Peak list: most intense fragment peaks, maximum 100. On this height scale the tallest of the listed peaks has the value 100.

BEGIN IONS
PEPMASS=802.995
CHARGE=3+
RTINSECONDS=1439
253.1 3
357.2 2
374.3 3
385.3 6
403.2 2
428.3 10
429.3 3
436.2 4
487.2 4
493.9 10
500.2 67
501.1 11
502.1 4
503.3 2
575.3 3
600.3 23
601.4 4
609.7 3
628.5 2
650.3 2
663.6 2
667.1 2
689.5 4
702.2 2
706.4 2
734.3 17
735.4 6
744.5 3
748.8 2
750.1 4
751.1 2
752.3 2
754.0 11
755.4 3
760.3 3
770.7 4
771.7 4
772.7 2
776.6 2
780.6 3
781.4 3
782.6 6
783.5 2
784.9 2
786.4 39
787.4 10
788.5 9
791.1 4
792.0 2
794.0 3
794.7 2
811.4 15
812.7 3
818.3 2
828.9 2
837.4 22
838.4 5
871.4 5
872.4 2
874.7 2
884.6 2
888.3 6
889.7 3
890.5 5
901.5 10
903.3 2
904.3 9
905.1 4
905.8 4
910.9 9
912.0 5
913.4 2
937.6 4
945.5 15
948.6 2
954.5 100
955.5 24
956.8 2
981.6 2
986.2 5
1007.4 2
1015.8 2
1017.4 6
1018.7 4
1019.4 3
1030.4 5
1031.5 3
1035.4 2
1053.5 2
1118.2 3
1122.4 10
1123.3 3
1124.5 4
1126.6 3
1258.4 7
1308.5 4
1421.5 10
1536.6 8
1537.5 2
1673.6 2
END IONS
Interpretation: C(nem)RDPHHDYC(nem)EDWPEAQR
Confidence: firm, 99%
Could also be: -
Modified residues: N-ethylmaleimide on C1 and N-ethylmaleimide on C9; Chemical formula: C102H139N31O34S2; Matched intensity: 64%; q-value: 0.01
Assignments: 374.3 y3; 385.3 b2; 436.2 b6++; 493.9 b7++; 500.2 b3; 501.1 b3 isotope; 575.3 b8++; 600.3 y5; 601.4 y5 isotope; 689.5 b9++; 734.3 b5; 735.4 b5 isotope; 754.0 b10++; 786.4 y6; 787.4 y6 isotope; 811.4 b11++; 837.4 y12++; 871.4 b6; 872.4 b6 isotope; 901.5 y7; 904.3 b12++; 905.8 y13++; 945.5 y14-H2O++; 954.5 y14++; 1017.4 b14++; 1030.4 y8; 1031.5 y8 isotope; 1258.4 y9; 1421.5 y10; 1536.6 y11; 1537.5 y11 isotope; 1673.6 y12

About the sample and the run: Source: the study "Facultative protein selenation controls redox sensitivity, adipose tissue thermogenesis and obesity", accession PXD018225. Taxon: Mus musculus. Proteins were subjected to digestion with trypsin. Spectra from LTQ Orbitrap Velos, fragmentation method CID. Expect fragment mass errors of up to 0.5 m/z.